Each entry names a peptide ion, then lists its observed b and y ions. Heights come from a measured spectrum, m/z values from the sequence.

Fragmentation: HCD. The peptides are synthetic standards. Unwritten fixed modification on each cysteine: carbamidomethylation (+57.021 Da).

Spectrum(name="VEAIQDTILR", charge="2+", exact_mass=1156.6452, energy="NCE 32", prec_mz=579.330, mz_values=[175.119, 229.118, 288.203, 300.155, 373.214, 401.287, 413.239, 429.756, 502.335, 617.362, 745.420, 858.504, 929.541, 1058.584], intensity_values=[12, 92, 8, 69, 5, 5, 4, 4, 25, 39, 100, 39, 98, 16], assignment=["y1", "b2", "y2", "b3", "y6^2", "y3", "b4", "y7^2", "y4", "y5", "y6", "y7", "y8", "y9"])

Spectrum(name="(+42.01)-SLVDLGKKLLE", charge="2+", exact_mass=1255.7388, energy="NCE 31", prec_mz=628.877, mz_values=[148.060, 243.134, 261.145, 342.202, 344.224, 374.229, 400.766, 457.229, 458.279, 498.808, 502.324, 507.813, 555.350, 564.355, 570.313, 627.335, 630.419, 687.440, 800.524, 883.525, 915.551, 996.609, 1014.619, 1109.693], intensity_values=[19, 78, 50, 66, 2, 5, 25, 55, 33, 14, 25, 62, 30, 42, 10, 5, 16, 68, 40, 17, 100, 33, 28, 5], assignment=["y1", "b2", "y2", "b3", "y6^2", "y3", "y7^2", "b4", "y8^2", "b9^2", "y4", "y9^2", "b10^2", "y10^2", "b5", "b6", "y5", "y6", "y7", "b8", "y8", "b9", "y9", "b10"])

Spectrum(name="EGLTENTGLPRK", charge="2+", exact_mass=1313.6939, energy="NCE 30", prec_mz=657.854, mz_values=[147.113, 187.071, 300.155, 303.214, 393.235, 400.267, 401.203, 457.756, 508.280, 513.351, 530.246, 564.822, 570.372, 593.333, 671.420, 785.463, 914.505, 1015.553, 1128.637, 1168.596], intensity_values=[8, 38, 23, 5, 8, 100, 13, 10, 51, 13, 5, 21, 64, 21, 54, 92, 67, 69, 3, 5], assignment=["y1", "b2", "b3", "y2", "y7^2", "y3", "b4", "y8^2", "y9^2", "y4", "b5", "y10^2", "y5", "y11^2", "y6", "y7", "y8", "y9", "y10", "b11"])

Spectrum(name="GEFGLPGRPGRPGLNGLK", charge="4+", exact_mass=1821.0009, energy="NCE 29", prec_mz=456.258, mz_values=[147.113, 187.071, 440.262, 477.956, 496.963, 504.801, 545.986, 659.889, 698.420, 716.431, 744.942], intensity_values=[5, 13, 21, 5, 48, 1, 100, 13, 1, 2, 4], assignment=["y1", "b2", "y13^3", "y14^3", "y15^3", "y10^2", "y16^3", "y13^2", "y7", "y14^2", "y15^2"])

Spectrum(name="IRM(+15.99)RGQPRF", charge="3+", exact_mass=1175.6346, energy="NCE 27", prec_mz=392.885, mz_values=[166.086, 270.192, 287.168, 315.679, 379.708, 380.714, 419.240, 454.232, 547.299, 604.320], intensity_values=[16, 16, 10, 26, 43, 29, 100, 31, 14, 31], assignment=["y1", "b2", "b4^2", "b5^2", "b6^2", "y6^2", "y3", "y7^2", "y4", "y5"])

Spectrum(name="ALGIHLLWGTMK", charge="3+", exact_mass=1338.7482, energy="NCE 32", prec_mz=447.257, mz_values=[147.113, 185.128, 242.150, 278.153, 379.201, 436.222, 492.293, 493.268, 549.810, 578.321, 605.377, 622.302, 634.863, 735.386, 848.470, 985.529, 1268.718], intensity_values=[30, 21, 1, 24, 13, 36, 4, 100, 3, 28, 5, 52, 12, 73, 67, 20, 1], assignment=["y1", "b2", "b3", "y2", "y3", "y4", "b5", "y8^2", "y9^2", "y10^2", "b6", "y5", "y11^2", "y6", "y7", "y8", "y11"])

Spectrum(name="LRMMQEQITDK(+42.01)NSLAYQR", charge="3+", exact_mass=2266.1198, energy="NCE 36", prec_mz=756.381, mz_values=[175.119, 201.120, 270.192, 303.178, 395.191, 459.220, 466.241, 532.273, 537.278, 650.362, 660.332, 737.394, 789.375, 851.437, 917.433, 1021.543, 1030.517, 1136.569, 1237.617, 1246.592, 1350.701], intensity_values=[43, 8, 7, 19, 10, 6, 40, 24, 67, 47, 53, 60, 71, 78, 100, 38, 24, 36, 60, 40, 6], assignment=["y1", "b3^2", "b2", "y2", "b6^2", "b7^2", "y3", "b4", "y4", "y5", "b5", "y6", "b6", "y7", "b7", "y8", "b8", "y9", "y10", "b10", "y11"])

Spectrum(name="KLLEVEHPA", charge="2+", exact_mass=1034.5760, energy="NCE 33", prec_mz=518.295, mz_values=[187.108, 242.186, 324.167, 355.270, 425.245, 453.209, 484.313, 552.278, 583.381, 681.320, 712.424, 794.404, 849.483, 907.488], intensity_values=[100, 9, 18, 6, 6, 6, 3, 9, 5, 17, 12, 46, 26, 22], assignment=["y2", "b2", "y3", "b3", "b7^2", "y4", "b4", "y5", "b5", "y6", "b6", "y7", "b7", "y8"])